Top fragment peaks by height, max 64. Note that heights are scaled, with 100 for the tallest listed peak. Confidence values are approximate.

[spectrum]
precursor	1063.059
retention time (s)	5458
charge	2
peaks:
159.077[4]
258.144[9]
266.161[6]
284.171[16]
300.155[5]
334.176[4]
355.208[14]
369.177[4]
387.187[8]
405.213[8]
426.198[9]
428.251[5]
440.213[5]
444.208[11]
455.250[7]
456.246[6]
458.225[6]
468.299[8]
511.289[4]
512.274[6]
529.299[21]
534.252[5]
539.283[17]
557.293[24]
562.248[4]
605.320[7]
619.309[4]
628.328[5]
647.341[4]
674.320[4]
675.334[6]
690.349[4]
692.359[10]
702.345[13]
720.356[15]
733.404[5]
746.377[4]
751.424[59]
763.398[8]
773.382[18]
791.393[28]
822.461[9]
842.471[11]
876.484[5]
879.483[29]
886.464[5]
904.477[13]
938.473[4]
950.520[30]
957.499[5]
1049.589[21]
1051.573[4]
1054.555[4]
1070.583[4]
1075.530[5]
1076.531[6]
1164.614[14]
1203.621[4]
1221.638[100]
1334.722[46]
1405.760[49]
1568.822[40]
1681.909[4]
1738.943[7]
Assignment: TGVEGLYAIGDVAGAPWLAHK [99%]
Monoisotopic mass: 2124.1004 Da
Cleavages seen: 16 of 20
Protein: Dihydrolipoyl dehydrogenase (Pden_0611, A1AZM9)
Protein positions: 299-319
Protein's organism: Paracoccus denitrificans
Precursor neutral mass: 2124.103 Da
Residues whose order the peaks leave open: T1-G2, P16-L18, H20-K21
Ions assigned:
b2: 159.077
b3: 258.144
y2-H2O: 266.161
y2: 284.171
int(EGL): 300.155
int(GLY): 334.176
y3: 355.208
b4-H2O: 369.177
b4: 387.187
int(GLYA): 405.213
b5-H2O: 426.198
b5: 444.208
a6: 529.299
b6-H2O: 539.283
b6: 557.293
int(PWLAH): 605.320
a7: 692.359
b7-H2O: 702.345
b7: 720.356
y6: 751.424
a8: 763.398
b8-H2O: 773.382
b8: 791.393
y7: 822.461
a9: 876.484
y8: 879.483
b9-H2O: 886.464
b9: 904.477
y9: 950.520
y10: 1049.589
b11: 1076.531
y11: 1164.614
y12-H2O: 1203.621
y12: 1221.638
y13: 1334.722
y14: 1405.760
y15: 1568.822
y16: 1681.909

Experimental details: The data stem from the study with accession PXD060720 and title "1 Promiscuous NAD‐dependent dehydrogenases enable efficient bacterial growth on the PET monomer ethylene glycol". The sample derives from Paracoccus denitrificans SD1. The sample: material: cells. Cleaved with trypsin. Tandem mass spectra were obtained on Orbitrap Exploris 480 by means of HCD fragmentation.